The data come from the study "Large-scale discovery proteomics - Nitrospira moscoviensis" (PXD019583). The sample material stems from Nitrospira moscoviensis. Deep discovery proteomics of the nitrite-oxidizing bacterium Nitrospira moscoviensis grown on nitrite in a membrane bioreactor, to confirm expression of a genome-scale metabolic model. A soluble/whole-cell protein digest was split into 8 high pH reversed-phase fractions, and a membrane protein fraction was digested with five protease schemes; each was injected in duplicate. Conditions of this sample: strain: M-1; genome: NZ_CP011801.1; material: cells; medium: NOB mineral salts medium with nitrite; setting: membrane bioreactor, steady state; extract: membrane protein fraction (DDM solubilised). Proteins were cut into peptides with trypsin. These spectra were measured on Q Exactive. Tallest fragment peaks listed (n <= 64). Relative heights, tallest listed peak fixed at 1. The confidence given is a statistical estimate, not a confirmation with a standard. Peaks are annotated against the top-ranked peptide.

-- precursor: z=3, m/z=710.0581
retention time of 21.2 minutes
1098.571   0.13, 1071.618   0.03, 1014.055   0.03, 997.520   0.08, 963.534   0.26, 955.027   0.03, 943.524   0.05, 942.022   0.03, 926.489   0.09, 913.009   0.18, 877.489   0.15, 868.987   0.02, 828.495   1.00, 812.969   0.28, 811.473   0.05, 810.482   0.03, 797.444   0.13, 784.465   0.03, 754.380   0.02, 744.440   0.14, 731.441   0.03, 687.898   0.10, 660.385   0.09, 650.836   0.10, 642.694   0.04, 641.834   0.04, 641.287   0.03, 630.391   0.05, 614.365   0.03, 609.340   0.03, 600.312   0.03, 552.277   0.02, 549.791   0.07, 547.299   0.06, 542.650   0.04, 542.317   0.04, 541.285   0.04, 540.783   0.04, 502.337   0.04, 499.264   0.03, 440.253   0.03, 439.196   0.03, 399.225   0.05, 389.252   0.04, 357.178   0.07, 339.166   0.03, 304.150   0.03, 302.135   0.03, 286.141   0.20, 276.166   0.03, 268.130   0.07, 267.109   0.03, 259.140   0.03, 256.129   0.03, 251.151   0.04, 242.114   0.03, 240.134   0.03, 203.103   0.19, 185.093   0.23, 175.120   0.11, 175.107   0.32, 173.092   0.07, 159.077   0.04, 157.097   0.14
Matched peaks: 175.120 y1; 276.166 y2; 389.252 y3; 502.337 y4; 630.391 y5; 731.441 y6; 828.495 y7; 943.524 y8; 1071.618 y9; 614.365 y10(2+); 687.898 y11(2+); 744.440 y12(2+); 812.969 y13(2+); 877.489 y14(2+); 913.009 y15(2+); 963.534 y16(2+); 642.694 y16(3+); 1014.055 y17(2+); 203.103 b2; 304.150 b3; 641.287 b6; 754.380 b7; 650.836 b11(2+); 259.140 y2-NH3; 810.482 y7-H2O; 811.473 y7-NH3; 926.489 y8-NH3; 868.987 y14-NH3(2+); 955.027 y16-NH3(2+); 185.093 b2-H2O; 286.141 b3-H2O; 357.178 b4-H2O; 641.834 b11-H2O(2+); 175.107 a2; 173.092 int(TA); 251.151 int(HL); 267.109 int(EH); 302.135 int(TAE); 439.196 int(TAEH); 440.253 int(PTQL); 547.299 int(FRKD)
Possible sequences:
1) TTTAEHLFRKDPTQLLTR, very high
Precursor error: +4.1 ppm
Matched intensity: 78%
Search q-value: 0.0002
Source protein: Large ribosomal subunit protein uL13 (rplM, A0A0K2GC42)
Protein positions: 86-103
Species: Nitrospira moscoviensis
Residues the ladder does not order: none